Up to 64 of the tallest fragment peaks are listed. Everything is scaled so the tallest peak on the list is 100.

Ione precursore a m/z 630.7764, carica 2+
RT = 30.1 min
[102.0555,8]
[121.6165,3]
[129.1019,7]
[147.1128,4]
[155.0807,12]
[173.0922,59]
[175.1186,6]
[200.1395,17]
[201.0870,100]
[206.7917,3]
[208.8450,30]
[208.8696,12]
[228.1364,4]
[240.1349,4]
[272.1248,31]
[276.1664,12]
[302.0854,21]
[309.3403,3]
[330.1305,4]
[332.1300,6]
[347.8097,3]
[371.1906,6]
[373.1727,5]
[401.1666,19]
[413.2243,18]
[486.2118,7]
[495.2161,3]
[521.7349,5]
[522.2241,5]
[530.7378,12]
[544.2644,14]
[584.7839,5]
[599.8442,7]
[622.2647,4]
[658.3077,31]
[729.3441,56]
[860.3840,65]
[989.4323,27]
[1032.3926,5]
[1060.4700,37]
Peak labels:
y1+ +R	175.1186
y2+ +T	276.1664
y3+ +H	413.2243
y4+ +M	544.2644
y5+ +N	658.3077
y6+ +A	729.3441
y7+ +M	860.3840
y8+ +E	989.4323
y8++	495.2161
y9+ +A	1060.4700
y9++	530.7378
b2+ +AE	201.0870
b3+ +A	272.1248
b4+ +E	401.1666
y8-H2O++	486.2118
y9-H2O++	521.7349
y9-NH3++	522.2241
a2+	173.0922
a4+	373.1727
p-NH3++	622.2647
internal EAE	330.1305
imm. E	102.0555
Top candidate: AEAEMANMHTR - 0.99
Calculated mass: 1259.5387 Da
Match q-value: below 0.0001
Protein: Protein GrpE (grpE, A0A3Q8CCC1)
Position in protein: 75-85
Protein's organism: Liquorilactobacillus hordei

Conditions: The proteins had been digested by trypsin. Instrument: Q Exactive HF; fragmentation: HCD.